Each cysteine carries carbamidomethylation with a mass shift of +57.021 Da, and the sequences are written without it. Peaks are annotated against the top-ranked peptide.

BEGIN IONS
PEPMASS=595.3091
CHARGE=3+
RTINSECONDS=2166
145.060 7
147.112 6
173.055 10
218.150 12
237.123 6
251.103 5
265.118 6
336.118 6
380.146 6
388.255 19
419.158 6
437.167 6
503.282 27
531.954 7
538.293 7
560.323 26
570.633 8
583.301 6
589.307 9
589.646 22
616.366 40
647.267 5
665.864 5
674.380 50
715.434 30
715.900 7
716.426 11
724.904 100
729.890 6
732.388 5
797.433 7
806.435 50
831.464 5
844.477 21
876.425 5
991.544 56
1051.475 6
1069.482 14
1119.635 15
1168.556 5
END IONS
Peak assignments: 145.060 is a2 | 147.112 is y1 | 173.055 is b2 | 218.150 is y2 | 237.123 is internal YT-CO | 265.118 is internal YT | 336.118 is b3 | 380.146 is internal DYT | 388.255 is y4 | 419.158 is b4-H2O | 437.167 is b4 | 503.282 is y5 | 560.323 is y10++ | 589.307 is p-H2O+++ | 616.366 is y6 | 647.267 is b6-H2O | 665.864 is y12-NH3++ | 674.380 is y12++ | 715.434 is y7 | 715.900 is y13-H2O++ | 724.904 is y13++ | 797.433 is y14-H2O++ | 806.435 is y14++ | 844.477 is y8 | 991.544 is y9 | 1051.475 is b9-H2O | 1069.482 is b9 | 1119.635 is y10 | 1168.556 is b10
ID: GDYTDIKFEVLDGIAK
Estimated probability: 99%
Mods: none | Formula: C81H126N18O27 | Calculated mass: 1782.9040 Da | Precursor error: +0.8 ppm | Bond coverage: 12 of 15 | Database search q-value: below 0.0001 | From protein: 1,4-dihydroxy-2-naphthoyl-CoA synthase (menB1, A0A0D8FU93) | Protein positions: 10-25 | Order not fixed by the main ion series: G1-D2, D5-I6, G13-I14

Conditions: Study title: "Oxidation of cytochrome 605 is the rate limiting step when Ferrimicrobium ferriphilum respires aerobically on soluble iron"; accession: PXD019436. Organism(s): Ferrimicrobium acidiphilum DSM 19497. Conditions of this sample: strain: DSM 19497; material: cells. The proteins underwent trypsin digestion. Acquisition details: instrument Orbitrap Fusion, fragmentation HCD.